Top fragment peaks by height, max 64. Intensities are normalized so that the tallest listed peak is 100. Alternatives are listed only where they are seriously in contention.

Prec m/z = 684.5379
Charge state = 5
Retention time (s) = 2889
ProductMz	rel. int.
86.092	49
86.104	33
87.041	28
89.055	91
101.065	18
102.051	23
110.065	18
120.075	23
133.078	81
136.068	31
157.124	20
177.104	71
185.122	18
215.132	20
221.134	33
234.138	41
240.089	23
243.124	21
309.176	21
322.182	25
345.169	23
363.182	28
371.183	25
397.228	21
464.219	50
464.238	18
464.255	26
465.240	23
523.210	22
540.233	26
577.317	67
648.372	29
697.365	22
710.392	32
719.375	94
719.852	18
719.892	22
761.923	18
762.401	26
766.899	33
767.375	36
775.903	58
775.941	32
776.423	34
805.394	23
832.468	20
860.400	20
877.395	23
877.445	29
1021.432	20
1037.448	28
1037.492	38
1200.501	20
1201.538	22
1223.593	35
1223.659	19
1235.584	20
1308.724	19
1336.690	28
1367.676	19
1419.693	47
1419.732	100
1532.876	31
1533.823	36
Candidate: LAHSGQGSLRDTITLLEQAINYC(cam)DNAITESK (prob. 60%); or LAHSGQGSLRDTLTLLEQAINYC(cam)DNAITESK (prob. 30%)
These differ only by I and L, which have the same mass.
Neutral mass: 3417.653 Da
Identified fragments, assuming the first:
mz,ion
1419.732,b14-H2O
719.375,b14^2
577.317,y5
775.903,b15^2
1533.823,b15-NH3
1223.593,b12
766.899,b15-H2O^2
363.182,y3
1336.690,b13
1037.448,y9
762.401,y7
322.182,b3
345.169,y3-H2O
832.468,b16^2
860.400,y8-NH3
1200.501,y10
464.238,y4

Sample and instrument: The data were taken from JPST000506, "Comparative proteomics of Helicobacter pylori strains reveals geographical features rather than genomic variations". Recorded for this sample: organism: Helicobacter pylori. Digested with trypsin.